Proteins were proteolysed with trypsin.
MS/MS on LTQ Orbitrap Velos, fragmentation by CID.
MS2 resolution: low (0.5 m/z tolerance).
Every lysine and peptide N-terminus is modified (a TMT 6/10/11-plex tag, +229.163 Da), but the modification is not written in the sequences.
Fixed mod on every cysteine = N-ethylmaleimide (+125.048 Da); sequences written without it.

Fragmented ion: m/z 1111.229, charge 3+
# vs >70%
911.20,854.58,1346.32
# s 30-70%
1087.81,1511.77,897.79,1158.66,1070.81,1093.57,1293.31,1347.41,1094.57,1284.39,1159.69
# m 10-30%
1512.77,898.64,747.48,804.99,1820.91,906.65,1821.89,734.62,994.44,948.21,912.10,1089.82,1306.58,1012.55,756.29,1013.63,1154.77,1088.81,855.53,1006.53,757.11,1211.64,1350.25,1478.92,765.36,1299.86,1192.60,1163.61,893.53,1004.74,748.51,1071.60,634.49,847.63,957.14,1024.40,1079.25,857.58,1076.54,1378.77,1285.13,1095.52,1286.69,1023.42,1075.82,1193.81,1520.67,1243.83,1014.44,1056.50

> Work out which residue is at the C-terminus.
K = lysine.

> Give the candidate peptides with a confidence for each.
QIFEPGLGMEHCDTLNVSLQMGSNK (99%)

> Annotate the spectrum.
m/z 634.49: y4
m/z 747.48: b4
m/z 748.51: b4 isotope
m/z 765.36: y5
m/z 893.53: y6
m/z 906.65: b13++
m/z 957.14: b14++
m/z 1006.53: y7
m/z 1070.81: b16++
m/z 1076.54: y8-NH3
m/z 1093.57: y8
m/z 1094.57: y8 isotope
m/z 1154.77: b18-H2O++
m/z 1163.61: b18++
m/z 1192.60: y9
m/z 1284.39: b20++
m/z 1293.31: y21++
m/z 1306.58: y10
m/z 1478.92: b24++ or y24-H2O++
m/z 1520.67: y12

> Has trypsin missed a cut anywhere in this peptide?
None were missed.

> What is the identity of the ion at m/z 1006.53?
m/z: 1006.53 | Ion: y7 | Description: the last 7 residues (LQMGSNK), charge 1+